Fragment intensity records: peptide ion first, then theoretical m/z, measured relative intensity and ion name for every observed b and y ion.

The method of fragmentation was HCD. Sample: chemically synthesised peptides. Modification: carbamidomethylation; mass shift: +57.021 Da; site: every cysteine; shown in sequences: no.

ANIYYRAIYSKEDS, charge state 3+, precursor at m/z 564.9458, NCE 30
106.050  15 = y1
186.087  71 = b2
221.077  5 = y2
299.171  10 = b3
364.659  3 = y6++
391.203  2 = b6++
462.235  3 = b4
478.214  8 = y4
534.770  8 = y9++
616.301  66 = y10++
697.833  100 = y11++
728.310  31 = y6
754.375  46 = y12++
794.394  4 = b13++
811.396  10 = y13++
841.394  7 = y7
852.436  7 = b7
912.431  10 = y8

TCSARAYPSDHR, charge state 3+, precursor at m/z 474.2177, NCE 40
175.119  34 = y1
262.086  7 = b2
288.632  4 = b5++
306.148  11 = y5++
312.178  100 = y2
514.237  11 = y4
576.256  4 = b5
580.284  12 = y10++
611.290  22 = y5
647.293  5 = b6
660.299  10 = y11++
845.390  4 = y7

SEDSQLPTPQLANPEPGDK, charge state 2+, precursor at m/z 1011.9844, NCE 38
147.113  2 = y1
217.082  22 = b2
262.140  4 = y2
319.161  6 = y3
332.109  29 = b3
416.214  100 = y4
419.141  13 = b4
545.257  4 = y5
547.199  12 = b5
583.296  6 = y11++
642.309  47 = y6
660.284  7 = b6
738.888  1 = y14++
756.352  20 = y7
827.389  11 = y8
940.473  9 = y9
1068.532  1 = y10
1165.585  26 = y11
1266.632  3 = y12
1267.616  1 = b12
1363.685  27 = y13
1476.769  2 = y14

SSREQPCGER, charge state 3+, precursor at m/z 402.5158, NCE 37
175.071  8 = b2
175.119  93 = y1
181.095  8 = y3++
304.162  8 = y2
309.637  19 = y5++
331.172  30 = b3
361.183  100 = y3
460.215  33 = b4
521.214  91 = y4
559.754  6 = y9++
588.274  59 = b5
618.266  60 = y5

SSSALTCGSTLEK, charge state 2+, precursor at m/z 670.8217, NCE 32
147.113  8 = y1
175.071  12 = b2
262.103  7 = b3
276.155  6 = y2
333.140  13 = b4
389.239  6 = y3
397.689  2 = y7++
446.225  4 = b5
448.213  5 = y8++
490.287  7 = y4
504.755  4 = y9++
547.272  2 = b6
577.319  5 = y5
634.341  24 = y6
794.371  46 = y7
895.419  100 = y8
1008.503  39 = y9
1079.540  14 = y10
1166.572  12 = y11

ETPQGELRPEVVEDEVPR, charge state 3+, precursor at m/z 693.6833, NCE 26
175.119  1 = y1
231.098  17 = b2
272.172  6 = y2
371.240  6 = y3
422.214  1 = y7++
500.283  13 = y4
584.796  5 = y10++
615.310  13 = y5
662.846  16 = y11++
719.388  35 = y12++
744.352  18 = y6
783.910  11 = y13++
812.420  94 = y14++
843.421  7 = y7
876.450  30 = y15++
924.976  100 = y16++
942.489  2 = y8
1168.584  6 = y10

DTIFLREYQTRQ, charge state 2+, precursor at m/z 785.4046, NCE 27
147.076  5 = y1
217.082  3 = b2
303.178  1 = y2
330.166  4 = b3
404.225  3 = y3
477.234  4 = b4
532.284  2 = y4
547.291  1 = y8++
590.318  1 = b5
620.825  2 = y9++
677.367  2 = y10++
695.347  7 = y5
712.370  29 = b11++
727.891  100 = y11++
746.420  3 = b6
824.390  6 = y6
875.462  5 = b7
1038.526  2 = b8
1166.584  3 = b9
1267.632  1 = b10